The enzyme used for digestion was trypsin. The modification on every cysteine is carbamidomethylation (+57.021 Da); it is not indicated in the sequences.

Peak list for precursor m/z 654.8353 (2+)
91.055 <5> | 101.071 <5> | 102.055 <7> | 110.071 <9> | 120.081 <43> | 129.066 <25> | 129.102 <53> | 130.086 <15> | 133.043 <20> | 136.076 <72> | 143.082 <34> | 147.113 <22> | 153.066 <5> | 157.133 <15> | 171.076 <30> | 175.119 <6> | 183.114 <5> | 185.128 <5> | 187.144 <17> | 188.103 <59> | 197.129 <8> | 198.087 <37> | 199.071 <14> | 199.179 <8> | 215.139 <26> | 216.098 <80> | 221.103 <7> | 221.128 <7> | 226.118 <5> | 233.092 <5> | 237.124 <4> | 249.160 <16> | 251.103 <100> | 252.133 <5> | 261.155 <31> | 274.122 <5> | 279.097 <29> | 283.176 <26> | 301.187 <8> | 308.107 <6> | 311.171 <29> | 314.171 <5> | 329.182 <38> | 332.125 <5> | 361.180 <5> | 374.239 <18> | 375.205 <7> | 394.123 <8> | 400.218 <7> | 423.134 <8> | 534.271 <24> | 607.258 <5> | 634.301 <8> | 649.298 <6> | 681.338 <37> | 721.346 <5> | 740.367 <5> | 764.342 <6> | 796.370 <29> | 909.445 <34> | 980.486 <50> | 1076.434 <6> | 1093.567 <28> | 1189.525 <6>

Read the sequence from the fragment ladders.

At charge 2+, a precursor m/z of 654.8353 gives a neutral mass of 1307.656 Da.

The y series is read from the C-terminus and starts from water plus a proton (19.018):
y1 147.113: +128.095 = K
y2 261.155: +114.042 = N
y3 374.239: +113.084 = L/I
y4 534.271: +160.032 = C(+57.02)
y5 681.338: +147.067 = F
y6 796.370: +115.032 = D
y7 909.445: +113.075 = L/I
y8 980.486: +71.041 = A
y9 1093.567: +113.081 = L/I
Subtracting the last y ion from MH+: 215.10 = maybe N + T, or Q + S; order not shown

b-ion ladder, read starting at the N-terminus, from a single proton (1.007):
b2 216.098: +215.091 = maybe N + T, or Q + S; order not shown
b3 329.182: +113.084 = L/I
b4 400.218: +71.036 = A

Partial sequence: {215.091}LALDFCLNK. L stands for leucine or isoleucine, which have the same mass.

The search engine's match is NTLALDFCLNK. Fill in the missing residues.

215.091 Da is NT, whose residues add up to 215.091.
Calculated mass 1307.654 Da; observed 1307.656 Da.

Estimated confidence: 0.99
Peaks accounted for:
* 216.098 = b2
* 188.103 = a2
* 129.102 = y1-H2O
* 980.486 = y8
* 120.081 = F immonium
* 329.182 = b3
* 681.338 = y5
* 198.087 = b2-H2O
* 909.445 = y7
* 261.155 = y2
* 311.171 = b3-H2O
* 796.370 = y6
* 1093.567 = y9
* 215.139 = TL internal
* 534.271 = y4
* 147.113 = y1
* 133.043 = C(cam) immonium
* 374.239 = y3
* 187.144 = TL-CO internal
* 157.133 = LA-CO internal
* 130.086 = y1-NH3
* 199.071 = b2-NH3
* 197.129 = TL-H2O internal
* 301.187 = a3
* 423.134 = DFC internal
* 400.218 = b4
* 308.107 = FC internal
* 274.122 = CL internal
* 185.128 = LA internal